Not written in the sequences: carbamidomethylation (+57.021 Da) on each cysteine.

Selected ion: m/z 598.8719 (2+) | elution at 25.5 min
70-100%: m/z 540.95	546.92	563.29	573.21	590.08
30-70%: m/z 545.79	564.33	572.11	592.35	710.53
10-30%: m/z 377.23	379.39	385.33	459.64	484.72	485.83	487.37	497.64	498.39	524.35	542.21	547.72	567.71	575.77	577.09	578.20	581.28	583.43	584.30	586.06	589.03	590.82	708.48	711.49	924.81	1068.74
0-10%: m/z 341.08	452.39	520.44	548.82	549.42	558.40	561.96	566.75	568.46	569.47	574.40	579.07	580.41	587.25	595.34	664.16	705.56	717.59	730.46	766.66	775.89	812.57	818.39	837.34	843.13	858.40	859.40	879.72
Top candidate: KGDSVIVIIPR
Assignment confidence: probable, 90%
Modifications: none
Formula: C54H97N15O15
Calculated mass: 1195.7289 Da
Bond coverage: 4 of 10
Precursor neutral mass: 1195.729 Da
Order taken from the database: G2-V5, I6-V7, I9-R11
Peaks accounted for: 385.33 y3; 487.37 b5; 498.39 y4; 580.41 y5-NH3; 583.43 b6-NH3; 590.08 precursor-H2O++; 710.53 y6; 711.49 y6 isotope; 812.57 b8; 879.72 y8-NH3; 1068.74 y10

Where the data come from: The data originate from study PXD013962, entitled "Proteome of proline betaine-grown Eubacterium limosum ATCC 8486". The specimen is from Eubacterium limosum. Sample conditions: strain: ATCC 8486; material: cells; medium: defined medium with 50 mM proline betaine; treatment: growth substrate proline betaine. Enzyme used for proteolysis: trypsin. Note that the instrument was Orbitrap Fusion. Expect fragment mass errors of up to 0.5 m/z.